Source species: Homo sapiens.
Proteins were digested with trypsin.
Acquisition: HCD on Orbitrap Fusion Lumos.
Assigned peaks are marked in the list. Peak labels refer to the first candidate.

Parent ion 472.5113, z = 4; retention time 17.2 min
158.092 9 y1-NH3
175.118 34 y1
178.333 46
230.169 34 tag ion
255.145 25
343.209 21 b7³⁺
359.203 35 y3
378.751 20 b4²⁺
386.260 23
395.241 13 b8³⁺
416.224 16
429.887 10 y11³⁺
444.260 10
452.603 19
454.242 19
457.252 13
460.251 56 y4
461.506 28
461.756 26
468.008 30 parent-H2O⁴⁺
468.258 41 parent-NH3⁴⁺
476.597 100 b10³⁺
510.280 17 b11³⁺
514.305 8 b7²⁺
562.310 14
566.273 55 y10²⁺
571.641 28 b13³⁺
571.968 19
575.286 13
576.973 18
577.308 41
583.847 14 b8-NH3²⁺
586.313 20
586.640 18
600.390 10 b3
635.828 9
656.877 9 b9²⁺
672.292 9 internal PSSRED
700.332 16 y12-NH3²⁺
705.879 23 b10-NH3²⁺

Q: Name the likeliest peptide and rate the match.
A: LK[+229.1629]ERPSSREDTPSR (confidence 0.99)

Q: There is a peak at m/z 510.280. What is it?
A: The ion b11³⁺ gives the peak at m/z 510.280; it corresponds to the first 11 residues (LKERPSSREDT), charge 3+.

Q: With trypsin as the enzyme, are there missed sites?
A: Total missed: 2 (after K2 and R8).

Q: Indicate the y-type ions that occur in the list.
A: y1, y3, y4, y10 and y11.

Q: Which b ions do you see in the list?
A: b3, b4, b7, b8, b9, b10, b11 and b13.